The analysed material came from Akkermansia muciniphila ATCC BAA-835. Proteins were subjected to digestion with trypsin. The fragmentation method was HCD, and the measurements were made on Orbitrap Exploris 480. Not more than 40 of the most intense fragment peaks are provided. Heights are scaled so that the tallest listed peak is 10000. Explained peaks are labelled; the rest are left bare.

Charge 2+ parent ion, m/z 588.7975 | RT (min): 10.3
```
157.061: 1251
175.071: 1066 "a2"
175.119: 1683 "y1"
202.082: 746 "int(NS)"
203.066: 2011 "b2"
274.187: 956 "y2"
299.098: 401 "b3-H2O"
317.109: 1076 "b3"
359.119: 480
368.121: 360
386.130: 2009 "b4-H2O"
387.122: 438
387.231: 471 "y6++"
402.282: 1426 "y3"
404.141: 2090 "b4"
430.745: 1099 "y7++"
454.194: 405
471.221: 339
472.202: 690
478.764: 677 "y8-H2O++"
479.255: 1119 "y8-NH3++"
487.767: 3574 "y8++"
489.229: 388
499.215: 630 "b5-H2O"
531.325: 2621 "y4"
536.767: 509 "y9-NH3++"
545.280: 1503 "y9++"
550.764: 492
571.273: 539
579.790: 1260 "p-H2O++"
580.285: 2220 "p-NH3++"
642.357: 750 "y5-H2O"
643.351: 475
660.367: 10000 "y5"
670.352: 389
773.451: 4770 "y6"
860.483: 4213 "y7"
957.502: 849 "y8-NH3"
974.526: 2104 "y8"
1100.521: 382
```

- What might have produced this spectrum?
  SDNSIEEKVR (firm, 99%)

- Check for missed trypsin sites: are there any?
  Cleavage was missed after K8, for a total of 1.

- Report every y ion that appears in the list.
  y1, y2, y3, y4, y5, y6, y7, y8 and y9.